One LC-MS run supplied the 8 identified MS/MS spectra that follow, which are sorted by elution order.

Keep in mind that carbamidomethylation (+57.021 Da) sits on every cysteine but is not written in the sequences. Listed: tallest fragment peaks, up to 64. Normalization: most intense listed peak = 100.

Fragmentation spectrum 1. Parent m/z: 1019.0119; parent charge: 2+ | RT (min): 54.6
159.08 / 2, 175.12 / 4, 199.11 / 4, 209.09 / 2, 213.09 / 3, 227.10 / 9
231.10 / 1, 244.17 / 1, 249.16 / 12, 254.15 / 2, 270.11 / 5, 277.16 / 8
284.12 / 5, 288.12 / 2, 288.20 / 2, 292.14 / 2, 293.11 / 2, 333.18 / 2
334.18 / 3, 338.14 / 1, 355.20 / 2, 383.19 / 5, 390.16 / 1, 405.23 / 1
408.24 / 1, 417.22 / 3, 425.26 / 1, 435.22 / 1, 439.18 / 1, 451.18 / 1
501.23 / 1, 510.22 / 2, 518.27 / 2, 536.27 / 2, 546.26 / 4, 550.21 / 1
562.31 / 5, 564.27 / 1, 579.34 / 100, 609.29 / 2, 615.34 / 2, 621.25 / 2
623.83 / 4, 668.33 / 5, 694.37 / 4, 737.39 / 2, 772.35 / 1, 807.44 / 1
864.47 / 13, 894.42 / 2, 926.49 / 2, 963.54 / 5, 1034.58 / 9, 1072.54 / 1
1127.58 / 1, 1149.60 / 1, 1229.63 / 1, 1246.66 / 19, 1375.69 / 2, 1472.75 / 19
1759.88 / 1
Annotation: 175.12 y1 +R; 288.20 y2 +I; 425.26 y3 +H; 579.34 y5 +PG; 694.37 y6 +D; 807.44 y7 +L; 864.47 y8 +G; 963.54 y9 +V; 1034.58 y10 +A; 1149.60 y11 +D; 1246.66 y12 +P; 623.83 y12++; 1375.69 y13 +E; 1472.75 y14 +P; 1759.88 y17 +GTE; 277.16 b2 +YL; 334.18 b3 +G; 435.22 b4 +T; 564.27 b5 +E; 408.24 y3-NH3; 562.31 y5-NH3; 1229.63 y12-NH3; 417.22 b4-H2O; 546.26 b5-H2O; 772.35 b7-H2O; 249.16 a2; 536.27 a5; 159.08 GT internal; 199.11 EP-CO internal; 209.09 EP-H2O internal; 213.09 PD internal; 227.10 EP internal; 231.10 TE internal; 270.11 DPG internal; 284.12 PDA internal; 288.12 GTE internal; 292.14 PGH internal; 383.19 PDAV internal; 405.23 PGHI internal; 439.18 PEPD internal; 510.22 PEPDA internal; 609.29 PEPDAV internal
Proposed peptides: {"YLGTEPEPDAVGLDPGHIR via the M+1 peak": "confident"}
Mods: none
Formula: C90H138N24O30
Calculated mass: 2035.0011 Da
Share of listed intensity explained: 89%
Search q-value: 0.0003

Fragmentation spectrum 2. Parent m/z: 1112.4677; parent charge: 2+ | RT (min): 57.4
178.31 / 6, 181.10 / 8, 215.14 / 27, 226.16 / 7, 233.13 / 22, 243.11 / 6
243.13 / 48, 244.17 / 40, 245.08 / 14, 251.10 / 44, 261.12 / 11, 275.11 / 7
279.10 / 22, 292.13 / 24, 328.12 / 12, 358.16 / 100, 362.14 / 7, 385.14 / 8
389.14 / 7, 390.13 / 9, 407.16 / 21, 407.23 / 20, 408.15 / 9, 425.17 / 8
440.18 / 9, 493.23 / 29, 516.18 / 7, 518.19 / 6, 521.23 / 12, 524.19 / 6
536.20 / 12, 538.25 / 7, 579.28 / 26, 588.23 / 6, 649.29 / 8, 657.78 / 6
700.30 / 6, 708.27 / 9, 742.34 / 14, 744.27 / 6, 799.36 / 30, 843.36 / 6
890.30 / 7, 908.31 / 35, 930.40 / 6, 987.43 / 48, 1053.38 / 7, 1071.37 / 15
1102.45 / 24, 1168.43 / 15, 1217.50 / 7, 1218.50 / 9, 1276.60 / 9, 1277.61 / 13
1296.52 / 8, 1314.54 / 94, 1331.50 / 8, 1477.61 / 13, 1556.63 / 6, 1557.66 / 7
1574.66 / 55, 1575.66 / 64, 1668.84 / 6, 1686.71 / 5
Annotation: 244.17 y2 +PK; 407.23 y3 +Y; 579.28 y5 +GD; 742.34 y6 +Y; 799.36 y7 +G; 930.40 y8 +M; 987.43 y9 +G; 1102.45 y10 +D; 1217.50 y11 +D; 1314.54 y12 +P; 657.78 y12++; 1477.61 y13 +Y; 1574.66 y14 +P; 243.13 b2 +IE; 358.16 b3 +D; 521.23 b4 +Y; 649.29 b5 +Q; 226.16 y2-H2O; 1296.52 y12-H2O; 1556.63 y14-H2O; 1557.66 y14-NH3; 843.36 y15-NH3++; 1218.50 b10-H2O; 215.14 a2; 493.23 a4; 233.13 PY-CO internal; 245.08 ED internal; 251.10 DY-CO internal; 261.12 PY internal; 279.10 DY internal; 292.13 YQ internal; 328.12 PDD internal; 385.14 PDDG internal; 390.13 EDY-H2O internal; 407.16 DYQ internal; 408.15 EDY internal; 516.18 PDDGM internal; 536.20 EDYQ internal; 588.23 PYPDD internal; 1575.66 y14 13C
Proposed peptides: {"IEDYQPYPDDGMGYGDYPK via the M+1 peak": "confident"}
Mods: none
Formula: C100H135N21O35S
Calculated mass: 2221.9150 Da
Share of listed intensity explained: 81%
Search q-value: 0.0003

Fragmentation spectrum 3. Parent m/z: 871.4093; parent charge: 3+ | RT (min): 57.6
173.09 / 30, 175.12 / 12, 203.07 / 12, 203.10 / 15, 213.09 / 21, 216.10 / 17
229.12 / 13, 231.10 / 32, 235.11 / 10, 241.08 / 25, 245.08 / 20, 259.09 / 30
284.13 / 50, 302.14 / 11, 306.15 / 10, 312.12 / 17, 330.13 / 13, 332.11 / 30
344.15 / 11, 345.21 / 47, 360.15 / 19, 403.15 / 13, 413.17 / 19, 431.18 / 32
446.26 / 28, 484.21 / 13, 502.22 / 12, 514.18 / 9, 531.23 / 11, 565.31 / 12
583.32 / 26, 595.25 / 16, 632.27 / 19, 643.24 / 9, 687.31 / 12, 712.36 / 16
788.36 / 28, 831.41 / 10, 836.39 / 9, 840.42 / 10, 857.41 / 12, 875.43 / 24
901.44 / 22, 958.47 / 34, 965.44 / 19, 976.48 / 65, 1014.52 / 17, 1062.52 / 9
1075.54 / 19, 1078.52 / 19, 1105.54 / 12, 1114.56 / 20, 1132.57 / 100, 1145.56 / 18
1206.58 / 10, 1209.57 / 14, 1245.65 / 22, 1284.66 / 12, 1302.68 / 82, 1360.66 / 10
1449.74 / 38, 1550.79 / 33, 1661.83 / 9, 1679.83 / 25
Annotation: 345.21 y3 +PTK; 446.26 y4 +T; 583.32 y5 +H; 712.36 y6 +E; 875.43 y7 +Y; 976.48 y8 +T; 1075.54 y9 +V; 1132.57 y10 +G; 1245.65 y11 +L; 1302.68 y12 +G; 1449.74 y13 +F; 1550.79 y14 +T; 1679.83 y15 +E; 840.42 y15++; 173.09 b2 +AT; 302.14 b3 +E; 431.18 b4 +E; 502.22 b5 +A; 565.31 y5-H2O; 857.41 y7-H2O; 958.47 y8-H2O; 1114.56 y10-H2O; 1284.66 y12-H2O; 1661.83 y15-H2O; 831.41 y15-H2O++; 284.13 b3-H2O; 413.17 b4-H2O; 484.21 b5-H2O; 203.07 SD internal; 203.10 TE-CO internal; 213.09 TE-H2O internal; 229.12 EV internal; 231.10 TE internal; 241.08 EE-H2O internal; 245.08 DE internal; 259.09 EE internal; 306.15 TFG internal; 312.12 EEA-H2O internal; 330.13 EEA internal; 332.11 SDE internal; 344.15 DEV internal; 403.15 EASD internal
Proposed peptides: {"ATEEASDEVETFGLGVTYEHTPTK via the M+1 peak": "confident"}
Mods: none
Formula: C113H171N27O44
Calculated mass: 2610.1973 Da
Share of listed intensity explained: 77%
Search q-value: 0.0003

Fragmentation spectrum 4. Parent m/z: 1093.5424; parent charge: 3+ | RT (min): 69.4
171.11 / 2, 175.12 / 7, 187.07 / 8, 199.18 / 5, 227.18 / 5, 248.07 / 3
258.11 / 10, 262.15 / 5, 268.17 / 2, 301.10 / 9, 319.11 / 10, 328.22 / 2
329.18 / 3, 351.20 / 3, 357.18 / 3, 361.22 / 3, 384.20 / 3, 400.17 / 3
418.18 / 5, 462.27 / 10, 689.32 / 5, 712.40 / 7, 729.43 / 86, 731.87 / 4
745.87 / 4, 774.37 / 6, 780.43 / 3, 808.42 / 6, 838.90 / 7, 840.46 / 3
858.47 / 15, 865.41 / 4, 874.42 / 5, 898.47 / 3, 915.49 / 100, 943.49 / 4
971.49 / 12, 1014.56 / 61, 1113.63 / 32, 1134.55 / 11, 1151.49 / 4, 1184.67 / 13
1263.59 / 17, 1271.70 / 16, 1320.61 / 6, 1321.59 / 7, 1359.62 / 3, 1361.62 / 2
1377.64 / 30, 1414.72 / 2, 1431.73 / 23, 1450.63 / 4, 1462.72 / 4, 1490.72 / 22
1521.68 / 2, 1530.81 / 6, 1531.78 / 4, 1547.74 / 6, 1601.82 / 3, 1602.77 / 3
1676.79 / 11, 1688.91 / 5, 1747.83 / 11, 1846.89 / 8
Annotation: 175.12 y1 +R; 262.15 y2 +S; 361.22 y3 +V; 462.27 y4 +T; 729.43 y7 +PGI; 858.47 y8 +E; 915.49 y9 +G; 1014.56 y10 +V; 1113.63 y11 +V; 1184.67 y12 +A; 1271.70 y13 +S; 1431.73 y14 +C; 1530.81 y15 +V; 227.18 b2 +IL; 328.22 b3 +T; 808.42 b7; 971.49 b8 +Y; 1134.55 b9 +Y; 1263.59 b10 +E; 1320.61 b11 +G; 1377.64 b12 +G; 689.32 b12++; 1490.72 b13 +I; 745.87 b13++; 1547.74 b14 +G; 774.37 b14++; 1676.79 b15 +E; 838.90 b15++; 1747.83 b16 +A; 874.42 b16++; 1846.89 b17 +V; 712.40 y7-NH3; 840.46 y8-H2O; 898.47 y9-NH3; 1359.62 b12-H2O; 865.41 b16-H2O++; 199.18 a2; 780.43 a7; 943.49 a8; 1462.72 a13; 171.11 GI internal; 187.07 EG internal; 248.07 CS internal; 258.11 GEA internal; 268.17 PGI internal; 301.10 CSA-H2O internal; 319.11 CSA internal; 357.18 EGGI internal; 418.18 AVCS internal
Proposed peptides: {"ILTVEDHYYEGGIGEAVCSAVVGEPGITVSR via the M+1 peak": "confident"}
Mods: only the fixed ones
Formula: C143H225N37O49S
Calculated mass: 3276.5973 Da
Share of listed intensity explained: 92%
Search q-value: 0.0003

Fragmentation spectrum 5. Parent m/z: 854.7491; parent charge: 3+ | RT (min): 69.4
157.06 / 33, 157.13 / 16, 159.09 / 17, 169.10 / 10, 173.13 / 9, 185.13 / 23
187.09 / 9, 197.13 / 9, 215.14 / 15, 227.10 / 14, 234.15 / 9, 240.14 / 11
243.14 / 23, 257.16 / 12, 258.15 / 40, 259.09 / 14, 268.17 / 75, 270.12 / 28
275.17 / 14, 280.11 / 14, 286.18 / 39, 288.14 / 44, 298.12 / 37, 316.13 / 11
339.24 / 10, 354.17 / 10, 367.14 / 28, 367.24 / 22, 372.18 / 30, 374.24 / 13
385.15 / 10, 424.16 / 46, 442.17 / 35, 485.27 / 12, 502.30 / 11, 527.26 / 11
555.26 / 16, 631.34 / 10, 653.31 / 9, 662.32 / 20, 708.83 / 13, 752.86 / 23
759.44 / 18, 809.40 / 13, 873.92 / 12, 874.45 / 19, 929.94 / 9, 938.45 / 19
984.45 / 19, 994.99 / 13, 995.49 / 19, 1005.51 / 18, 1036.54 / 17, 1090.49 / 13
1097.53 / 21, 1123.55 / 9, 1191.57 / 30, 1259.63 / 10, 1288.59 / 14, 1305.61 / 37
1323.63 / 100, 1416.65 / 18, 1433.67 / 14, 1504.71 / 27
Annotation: 275.17 y2 +QK; 374.24 y3 +V; 502.30 y4 +Q; 631.34 y5 +E; 759.44 y6 +K; 1005.51 y8 +MD; 1191.57 y10 +GE; 1305.61 y11 +N; 653.31 y11++; 1433.67 y12 +Q; 1504.71 y13 +A; 752.86 y13++; 809.40 y14++ +L; 873.92 y15++ +E; 938.45 y16++ +E; 994.99 y17++ +L; 1123.55 y20++ +SGL; 316.13 b2 +EW; 257.16 y2-H2O; 258.15 y2-NH3; 1288.59 y11-NH3; 1416.65 y12-NH3; 708.83 y12-NH3++; 929.94 y16-NH3++; 298.12 b2-H2O; 385.15 b3-H2O; 442.17 b4-H2O; 555.26 b5-H2O; 288.14 a2; 157.13 LA-CO internal; 185.13 LA internal; 215.14 LE-CO internal; 243.14 LE internal; 259.09 EE internal; 354.17 LEE-H2O internal; 372.18 LEE internal; 159.09 W immonium; 995.49 y17++ 13C
Proposed peptides: {"EWSGLLEELAQNGEMDKEQVQK via the M+1 peak": "confident"}
Mods: none
Formula: C109H173N29O40S
Calculated mass: 2560.2115 Da
Share of listed intensity explained: 54%
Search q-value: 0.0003

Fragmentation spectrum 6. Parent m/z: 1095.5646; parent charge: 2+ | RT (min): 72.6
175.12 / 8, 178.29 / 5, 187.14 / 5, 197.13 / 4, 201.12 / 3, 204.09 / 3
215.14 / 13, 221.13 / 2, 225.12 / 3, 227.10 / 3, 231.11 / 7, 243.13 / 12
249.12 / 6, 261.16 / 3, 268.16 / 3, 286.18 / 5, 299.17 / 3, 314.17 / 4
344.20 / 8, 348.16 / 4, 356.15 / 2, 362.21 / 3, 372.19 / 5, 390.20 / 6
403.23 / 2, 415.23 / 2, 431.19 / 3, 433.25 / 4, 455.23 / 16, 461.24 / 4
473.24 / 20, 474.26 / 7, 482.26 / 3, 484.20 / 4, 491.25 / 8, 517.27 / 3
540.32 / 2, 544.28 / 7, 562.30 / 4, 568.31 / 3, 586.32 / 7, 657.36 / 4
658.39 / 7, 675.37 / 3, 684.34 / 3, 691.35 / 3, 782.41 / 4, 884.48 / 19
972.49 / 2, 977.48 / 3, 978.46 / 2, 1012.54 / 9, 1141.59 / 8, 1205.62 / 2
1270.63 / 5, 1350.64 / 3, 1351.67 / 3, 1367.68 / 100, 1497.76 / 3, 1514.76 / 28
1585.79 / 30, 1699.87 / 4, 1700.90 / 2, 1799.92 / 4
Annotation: 175.12 y1 +R; 403.23 y3 +VE; 658.39 y6 +ALA; 884.48 y8 +PE; 1012.54 y9 +Q; 1141.59 y10 +E; 1270.63 y11 +E; 1367.68 y12 +P; 684.34 y12++; 1514.76 y13 +F; 1585.79 y14 +A; 1799.92 y16 +TI; 243.13 b2 +EI; 390.20 b3 +F; 491.25 b4 +T; 675.37 b6 +IA; 562.30 y10-H2O++; 225.12 b2-H2O; 372.19 b3-H2O; 473.24 b4-H2O; 586.32 b5-H2O; 657.36 b6-H2O; 215.14 a2; 362.21 a3; 221.13 FT-CO internal; 227.10 PE internal; 231.11 FT-H2O internal; 249.12 FT internal; 261.16 IF internal; 268.16 TIA-H2O internal; 286.18 TIA internal; 314.17 EAL internal; 356.15 PEE internal; 433.25 FTIA internal; 482.26 PEALA internal; 484.20 PEEQ internal
Proposed peptides: {"EIFTIAFPEEQPEALAVER via the M+1 peak": "confident"}
Mods: none
Formula: C100H153N23O32
Calculated mass: 2188.1052 Da
Share of listed intensity explained: 76%
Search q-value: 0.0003

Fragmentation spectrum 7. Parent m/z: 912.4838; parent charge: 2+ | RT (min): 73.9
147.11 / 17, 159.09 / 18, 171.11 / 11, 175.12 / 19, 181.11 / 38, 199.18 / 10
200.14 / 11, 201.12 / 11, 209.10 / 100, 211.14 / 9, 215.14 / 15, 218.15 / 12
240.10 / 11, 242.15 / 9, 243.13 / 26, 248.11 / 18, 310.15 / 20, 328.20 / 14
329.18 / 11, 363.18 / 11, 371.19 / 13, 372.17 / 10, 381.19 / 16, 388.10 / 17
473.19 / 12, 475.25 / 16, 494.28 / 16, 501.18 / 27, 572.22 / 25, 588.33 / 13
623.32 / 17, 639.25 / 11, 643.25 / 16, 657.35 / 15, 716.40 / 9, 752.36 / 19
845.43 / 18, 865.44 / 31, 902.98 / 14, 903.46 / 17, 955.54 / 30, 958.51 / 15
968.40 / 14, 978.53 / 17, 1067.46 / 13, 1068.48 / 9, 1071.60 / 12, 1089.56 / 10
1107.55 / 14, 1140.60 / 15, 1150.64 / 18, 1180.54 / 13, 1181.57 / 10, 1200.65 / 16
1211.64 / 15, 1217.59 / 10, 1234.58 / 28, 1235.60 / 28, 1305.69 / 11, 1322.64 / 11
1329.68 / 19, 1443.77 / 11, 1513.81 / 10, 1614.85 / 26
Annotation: 147.11 y1 +K; 218.15 y2 +A; 475.25 y4 +EQ; 588.33 y5 +L; 716.40 y6 +Q; 845.43 y7 +E; 958.51 y8 +L; 1071.60 y9 +L; 1200.65 y10 +E; 1329.68 y11 +E; 1513.81 y13 +AL; 1614.85 y14 +T; 209.10 b2 +HA; 310.15 b3 +T; 381.19 b4 +A; 494.28 b5 +L; 623.32 b6 +E; 752.36 b7 +E; 865.44 b8 +L; 978.53 b9 +L; 1107.55 b10 +E; 200.14 y2-H2O; 201.12 y2-NH3; 328.20 y3-H2O; 329.18 y3-NH3; 363.18 b4-H2O; 1089.56 b10-H2O; 181.11 a2; 902.98 prec-H2O++; 903.46 prec-NH3++; 215.14 LE-CO internal; 242.15 QL internal; 243.13 LE internal; 371.19 LEQ internal; 372.17 LEE internal
Proposed peptides: {"HATALEELLEQLEQAK via the M+1 peak": "confident"}
Mods: none
Formula: C79H131N21O28
Calculated mass: 1821.9472 Da
Share of listed intensity explained: 58%
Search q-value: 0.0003

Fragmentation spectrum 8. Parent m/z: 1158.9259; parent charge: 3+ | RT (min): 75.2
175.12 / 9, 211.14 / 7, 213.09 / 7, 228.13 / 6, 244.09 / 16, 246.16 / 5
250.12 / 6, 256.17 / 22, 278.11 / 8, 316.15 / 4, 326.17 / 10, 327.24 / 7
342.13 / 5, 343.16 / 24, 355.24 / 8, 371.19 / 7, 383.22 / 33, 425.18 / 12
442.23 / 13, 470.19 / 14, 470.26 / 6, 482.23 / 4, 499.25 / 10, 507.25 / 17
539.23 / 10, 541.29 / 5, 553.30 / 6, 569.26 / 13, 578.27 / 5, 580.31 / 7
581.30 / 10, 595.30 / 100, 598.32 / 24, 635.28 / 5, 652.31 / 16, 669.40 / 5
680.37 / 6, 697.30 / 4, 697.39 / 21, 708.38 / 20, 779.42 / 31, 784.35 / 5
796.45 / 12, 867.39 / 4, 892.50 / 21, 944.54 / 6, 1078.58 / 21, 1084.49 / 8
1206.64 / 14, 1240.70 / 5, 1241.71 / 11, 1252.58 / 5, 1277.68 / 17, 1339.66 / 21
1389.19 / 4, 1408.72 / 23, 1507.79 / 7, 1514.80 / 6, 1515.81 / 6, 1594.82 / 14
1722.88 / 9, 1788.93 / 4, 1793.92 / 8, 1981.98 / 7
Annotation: 175.12 y1 +R; 246.16 y2 +A; 383.22 y3 +H; 595.30 y5 +PD; 708.38 y6 +I; 779.42 y7 +A; 892.50 y8 +L; 1078.58 y9 +W; 1206.64 y10 +Q; 1277.68 y11 +A; 1408.72 y12 +M; 1507.79 y13 +V; 1594.82 y14 +S; 1722.88 y15 +Q; 1793.92 y16 +A; 1981.98 y18 +ST; 1339.66 y24++; 1389.19 y25++ +V; 256.17 b3 +VGV; 355.24 b4 +V; 470.26 b5 +D; 598.32 b6 +Q; 697.39 b7 +V; 796.45 b8 +V; 578.27 y5-NH3; 580.31 b6-H2O; 581.30 b6-NH3; 680.37 b7-NH3; 327.24 a4; 669.40 a7; 211.14 IP internal; 213.09 PD internal; 228.13 QV internal; 244.09 DQ internal; 326.17 VPE internal; 342.13 PED internal; 343.16 VDQ internal; 371.19 GVVD internal; 442.23 VVDQ internal; 470.19 PEDQ internal; 569.26 PEDQV internal
Proposed peptides: {"VGVVDQVVPEDQVQSTAQSVMAQWLAIPDHAR via the M+1 peak": "confident"}
Mods: none
Formula: C151H241N43O49S
Calculated mass: 3472.7409 Da
Share of listed intensity explained: 79%
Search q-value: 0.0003

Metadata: The biological material was derived from Zalophus californianus. Sample conditions: material: cerebrospinal fluid; setting: stranded animals in rehabilitation, collected post-mortem. Protease: trypsin. What were the spectra measured on? Orbitrap Fusion Lumos.